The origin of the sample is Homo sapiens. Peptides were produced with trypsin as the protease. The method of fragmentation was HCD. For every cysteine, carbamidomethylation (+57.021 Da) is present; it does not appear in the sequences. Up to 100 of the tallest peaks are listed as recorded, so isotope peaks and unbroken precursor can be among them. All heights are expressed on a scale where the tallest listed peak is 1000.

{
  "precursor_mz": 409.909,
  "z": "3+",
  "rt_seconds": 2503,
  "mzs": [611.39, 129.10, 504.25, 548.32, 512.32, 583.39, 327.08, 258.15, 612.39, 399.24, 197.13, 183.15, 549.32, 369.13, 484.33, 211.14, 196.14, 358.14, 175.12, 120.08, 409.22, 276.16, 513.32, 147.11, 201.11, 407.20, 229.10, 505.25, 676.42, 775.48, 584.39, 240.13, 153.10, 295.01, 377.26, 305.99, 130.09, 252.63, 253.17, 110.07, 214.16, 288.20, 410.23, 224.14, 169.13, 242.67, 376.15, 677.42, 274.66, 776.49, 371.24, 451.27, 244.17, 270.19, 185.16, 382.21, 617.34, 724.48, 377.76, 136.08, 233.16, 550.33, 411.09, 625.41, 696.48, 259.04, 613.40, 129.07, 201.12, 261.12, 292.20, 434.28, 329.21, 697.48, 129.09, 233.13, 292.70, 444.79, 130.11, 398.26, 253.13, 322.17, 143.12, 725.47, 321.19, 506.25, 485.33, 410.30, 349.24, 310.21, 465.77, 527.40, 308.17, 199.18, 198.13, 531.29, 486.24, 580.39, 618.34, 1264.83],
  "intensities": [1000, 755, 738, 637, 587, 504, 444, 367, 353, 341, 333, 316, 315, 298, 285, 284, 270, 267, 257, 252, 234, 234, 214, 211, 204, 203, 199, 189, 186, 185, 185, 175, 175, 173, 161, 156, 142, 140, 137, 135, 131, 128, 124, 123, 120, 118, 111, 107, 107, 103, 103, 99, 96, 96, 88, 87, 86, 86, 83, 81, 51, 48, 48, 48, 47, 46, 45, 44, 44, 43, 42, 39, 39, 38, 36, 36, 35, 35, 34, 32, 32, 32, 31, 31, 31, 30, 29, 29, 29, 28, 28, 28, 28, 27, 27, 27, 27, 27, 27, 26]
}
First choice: LREIVLPMEK [secure]
Mods: none
Molecular formula: C55H98N14O15S
Calculated mass: 1226.7057 Da
Explained intensity: 48%
Cleavages seen: 8 of 9
Source protein: Rab GTPase-binding effector protein 2 (RABEP2, Q9H5N1)
Residues whose order the peaks leave open: L1-R2
Peak assignments:
| m/z | ion |
|---|---|
| 129.10 | y1-H2O |
| 130.09 | y1-NH3 |
| 130.11 | y1-H2O M+1 |
| 147.11 | y1 |
| 252.63 | y4 2+ |
| 253.13 | y4 2+ M+1 |
| 253.17 | b2-NH3 |
| 258.15 | y2-H2O |
| 270.19 | b2 |
| 276.16 | y2 |
| 310.21 | internal VLP |
| 358.14 | internal PME |
| 371.24 | a3 |
| 382.21 | b3-NH3 |
| 399.24 | b3 |
| 407.20 | y3 |
| 484.33 | a4 |
| 485.33 | a4 M+1 |
| 486.24 | y4-H2O |
| 504.25 | y4 |
| 505.25 | y4 M+1 |
| 506.25 | y4 M+2 |
| 512.32 | b4 |
| 513.32 | b4 M+1 |
| 583.39 | a5 |
| 584.39 | a5 M+1 |
| 611.39 | b5 |
| 612.39 | b5 M+1 |
| 613.40 | b5 M+2 |
| 617.34 | y5 |
| 618.34 | y5 M+1 |
| 696.48 | a6 |
| 724.48 | b6 |